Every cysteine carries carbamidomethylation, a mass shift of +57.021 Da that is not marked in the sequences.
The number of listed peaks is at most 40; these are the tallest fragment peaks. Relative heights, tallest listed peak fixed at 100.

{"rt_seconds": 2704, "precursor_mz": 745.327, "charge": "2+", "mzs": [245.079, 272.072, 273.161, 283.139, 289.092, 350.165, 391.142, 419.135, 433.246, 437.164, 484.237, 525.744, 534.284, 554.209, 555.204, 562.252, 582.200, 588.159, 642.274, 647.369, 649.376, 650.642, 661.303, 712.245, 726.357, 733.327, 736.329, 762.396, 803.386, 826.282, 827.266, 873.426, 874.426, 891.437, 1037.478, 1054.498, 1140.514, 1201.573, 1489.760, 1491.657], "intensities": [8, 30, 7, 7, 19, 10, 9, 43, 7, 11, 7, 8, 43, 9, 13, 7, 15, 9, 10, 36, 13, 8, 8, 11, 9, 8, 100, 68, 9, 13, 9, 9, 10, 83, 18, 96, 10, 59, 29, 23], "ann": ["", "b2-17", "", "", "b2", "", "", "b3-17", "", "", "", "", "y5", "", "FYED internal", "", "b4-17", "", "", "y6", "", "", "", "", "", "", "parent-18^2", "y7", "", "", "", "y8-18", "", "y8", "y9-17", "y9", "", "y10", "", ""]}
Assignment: QCFYEDITQGTK
How sure: 99%
Mods: only the fixed ones | Calculated mass: 1488.6555 Da | Backbone bonds with an ion: 6 of 11 | Source protein: Transmembrane emp24 domain-containing protein 7 (TMED7, A4IFT6) | Location: 48-59 | Order not fixed by the main ion series: Q1-C2, T8-K12

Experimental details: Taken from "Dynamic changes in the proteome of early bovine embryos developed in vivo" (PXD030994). The sample analysed here came from Bos taurus. enzyme=trypsin. The peptides were measured on timsTOF Pro.